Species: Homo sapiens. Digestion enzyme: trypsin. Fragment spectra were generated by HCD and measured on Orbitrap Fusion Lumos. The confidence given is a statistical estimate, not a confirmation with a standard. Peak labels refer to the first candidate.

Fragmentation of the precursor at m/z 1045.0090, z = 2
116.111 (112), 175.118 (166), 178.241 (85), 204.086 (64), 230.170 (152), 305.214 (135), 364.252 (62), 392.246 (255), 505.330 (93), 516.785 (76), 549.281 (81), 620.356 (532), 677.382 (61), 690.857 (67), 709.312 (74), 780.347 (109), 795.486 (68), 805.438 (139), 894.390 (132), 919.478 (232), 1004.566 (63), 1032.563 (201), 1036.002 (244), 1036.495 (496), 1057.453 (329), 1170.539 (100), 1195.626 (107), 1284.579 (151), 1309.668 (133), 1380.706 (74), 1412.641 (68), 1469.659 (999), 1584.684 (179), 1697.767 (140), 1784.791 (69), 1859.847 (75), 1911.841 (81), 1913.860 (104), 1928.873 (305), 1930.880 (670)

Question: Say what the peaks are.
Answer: {"y1": 175.118, "whole tag": 305.214, "a1": 364.252, "b1": 392.246, "b2": 505.330, "y4": 549.281, "b3": 620.356, "b4": 677.382, "y5": 709.312, "y6": 780.347, "b5": 805.438, "y7": 894.390, "b6": 919.478, "a7": 1004.566, "b7": 1032.563, "prec-H2O++": 1036.002, "prec-NH3++": 1036.495, "y8": 1057.453, "y9": 1170.539, "b8": 1195.626, "y10": 1284.579, "b9": 1309.668, "b10": 1380.706, "y11": 1412.641, "y12": 1469.659, "y13": 1584.684, "y14": 1697.767, "b13-NH3": 1784.791}

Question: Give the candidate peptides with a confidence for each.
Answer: (tmtpro)-SLDGQNIYNAC(cam)C(cam)TLR
ID confidence: near certain
Competing matches: none found

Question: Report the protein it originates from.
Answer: Polypyrimidine tract-binding protein 1 (PTBP1, P26599), residues 240 to 254.

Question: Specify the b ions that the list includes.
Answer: b1, b2, b3, b4, b5, b6, b7, b8, b9 and b10.